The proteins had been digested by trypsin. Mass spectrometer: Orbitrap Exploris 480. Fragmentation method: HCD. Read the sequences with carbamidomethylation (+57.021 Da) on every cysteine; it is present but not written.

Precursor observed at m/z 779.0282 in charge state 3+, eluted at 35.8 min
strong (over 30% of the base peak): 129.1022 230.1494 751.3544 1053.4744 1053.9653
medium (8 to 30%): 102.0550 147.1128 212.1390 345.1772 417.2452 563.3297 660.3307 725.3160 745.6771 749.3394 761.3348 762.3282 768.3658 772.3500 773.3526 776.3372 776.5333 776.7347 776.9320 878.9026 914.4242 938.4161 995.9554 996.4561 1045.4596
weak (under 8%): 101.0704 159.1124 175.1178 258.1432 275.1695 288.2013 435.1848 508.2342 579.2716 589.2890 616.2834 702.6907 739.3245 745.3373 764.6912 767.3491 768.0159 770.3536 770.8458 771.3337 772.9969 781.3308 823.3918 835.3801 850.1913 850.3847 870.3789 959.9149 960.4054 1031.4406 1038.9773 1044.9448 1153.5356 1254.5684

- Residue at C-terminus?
  Lysine, written K.

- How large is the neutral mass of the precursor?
  Neutral mass = 3 × (m/z − 1.00728) = 2334.063 Da.

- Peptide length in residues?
  22 residues in total.

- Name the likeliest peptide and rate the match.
  TKDYASDTAQTSKDYAGDAAQK - 99%

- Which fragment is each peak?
  129.1022: y1-H2O
1053.4744: y20++
230.1494: b2
773.3526: p-NH3+++
996.4561: y19++ 13C
914.4242: y18++
878.9026: y17++
995.9554: y19++
417.2452: y4
345.1772: b3
147.1128: y1
938.4161: y9
745.6771: y21+++ 13C
212.1390: b2-H2O
660.3307: y7
823.3918: y8
101.0704: imm. Q
589.2890: y6
258.1432: y2-NH3
275.1695: y2
1044.9448: y20-NH3++
745.3373: y21+++
1153.5356: y11
508.2342: b4
781.3308: b7
870.3789: y17-NH3++
579.2716: b5
959.9149: b18++
835.3801: y16++